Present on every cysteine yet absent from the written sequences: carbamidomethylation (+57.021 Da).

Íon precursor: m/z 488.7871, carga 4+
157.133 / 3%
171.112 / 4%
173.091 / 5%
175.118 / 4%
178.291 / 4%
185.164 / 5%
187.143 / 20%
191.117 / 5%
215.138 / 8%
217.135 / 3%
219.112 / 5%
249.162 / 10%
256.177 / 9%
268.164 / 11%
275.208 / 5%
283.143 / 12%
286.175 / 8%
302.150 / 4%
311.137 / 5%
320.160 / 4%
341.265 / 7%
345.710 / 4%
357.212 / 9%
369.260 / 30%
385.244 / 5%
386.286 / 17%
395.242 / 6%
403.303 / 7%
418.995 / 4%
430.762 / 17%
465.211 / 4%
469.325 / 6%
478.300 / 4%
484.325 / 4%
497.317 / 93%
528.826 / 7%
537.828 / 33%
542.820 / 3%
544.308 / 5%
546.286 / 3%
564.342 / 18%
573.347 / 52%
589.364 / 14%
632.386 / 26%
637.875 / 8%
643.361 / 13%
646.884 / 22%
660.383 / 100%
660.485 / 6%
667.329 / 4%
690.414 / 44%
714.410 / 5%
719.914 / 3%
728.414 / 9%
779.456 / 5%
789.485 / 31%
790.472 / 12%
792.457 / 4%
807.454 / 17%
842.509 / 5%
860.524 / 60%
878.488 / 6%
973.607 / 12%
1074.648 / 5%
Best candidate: RVIQYFATIAVTGEKKK
Confidence: secure
PTMs: none
Chemical formula: C90H150N24O24
Calculated mass: 1951.1255 Da
Mass error: -3.2 ppm
Source protein: Myosin-1 (Myh1, Q5SX40)
Order not shown by the fragments: R1-V2, G13-E14
Annotated peaks:
mz,ion
660.383,b5
497.317,b4
860.524,y8
573.347,y11 2+
690.414,y6
537.828,y10 2+
789.485,y7
369.260,b3
632.386,a5
646.884,y12 2+
187.143,TI-CO internal
564.342,y11-H2O 2+
430.762,y8 2+
807.454,b6
589.364,y5
643.361,b5-NH3
283.143,YF-CO internal
973.607,y9
268.164,ATI-H2O internal
249.162,b4 2+
728.414,y13 2+
357.212,ATIA internal
256.177,b2
637.875,y12-H2O 2+
286.175,ATI internal
215.138,TI internal
403.303,y3
341.265,a3
528.826,y10-H2O 2+
878.488,b7
395.242,y7 2+
469.325,a4
779.456,a6
1074.648,y10
842.509,y8-H2O
191.117,FA-CO internal
275.208,y2
219.112,FA internal
173.091,AT internal
311.137,YF internal
385.244,TIAV internal
302.150,FAT-H2O internal
345.710,y6 2+
320.160,FAT internal
478.300,y9-H2O 2+
171.112,AV internal

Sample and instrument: The sample was prepared from Mus musculus. Tibialis anterior muscles pooled per group (3-6 mice), proteins extracted and trypsin digested, diGly (K-ε-GG) peptides enriched with the PTMScan Ubiquitin Remnant Motif kit, LC-MS/MS on Orbitrap Fusion Lumos. The sample: material: tibialis anterior muscle (pooled); extract: diGly (K-ε-GG) ubiquitin remnant peptide enrichment. Digestion of the proteins employed trypsin. MS instrument: Orbitrap Fusion Lumos | fragmentation: HCD.